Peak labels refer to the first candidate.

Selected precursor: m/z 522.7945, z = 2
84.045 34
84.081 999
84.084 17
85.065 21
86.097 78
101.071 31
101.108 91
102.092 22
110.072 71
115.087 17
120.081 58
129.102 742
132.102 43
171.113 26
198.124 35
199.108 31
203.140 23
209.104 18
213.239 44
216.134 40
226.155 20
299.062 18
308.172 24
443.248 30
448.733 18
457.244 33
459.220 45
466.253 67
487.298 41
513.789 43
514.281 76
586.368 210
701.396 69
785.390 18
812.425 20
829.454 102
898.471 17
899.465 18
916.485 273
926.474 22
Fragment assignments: y1 +L 132.102, y2 +A 203.140, y4 +RQ 487.298, y5 +V 586.368, y6 +D 701.396, y7 +Q 829.454, y8 +S 916.485, b2 +KS 216.134, b4 +QD 459.220, b8^2+ 457.244, y7-17 812.425, y8-18 898.471, y8-17 899.465, b2-18 198.124, b2-17 199.108, b8-17^2+ 448.733, a1 101.108, p-18^2+ 513.789, p-17^2+ 514.281, Imm-Q-17 84.045, Imm-K-17 84.081, Imm-L/I 86.097, Imm-Q 101.071
Possible identities:
- KSQDVRQAL (99%)
Molecular formula: C43H77N15O15
Precursor error: +2.0 ppm
Intensity explained: 66%
Backbone bonds with an ion: 7 of 8
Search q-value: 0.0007
From protein: B9 domain-containing protein 1 (B9D1, Q9UPM9)
Position in protein: 56-64
Species: Homo sapiens

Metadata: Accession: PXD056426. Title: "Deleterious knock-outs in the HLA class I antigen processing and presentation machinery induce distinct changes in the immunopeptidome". The origin of the sample is Homo sapiens. The sample: strain: HAP1; material: cultured cells; extract: HLA class I immunopeptides (W6/32 immunoprecipitation). The workflow contained no protease digestion step. The mass spectrometer used was Q Exactive HF, with HCD as the fragmentation method.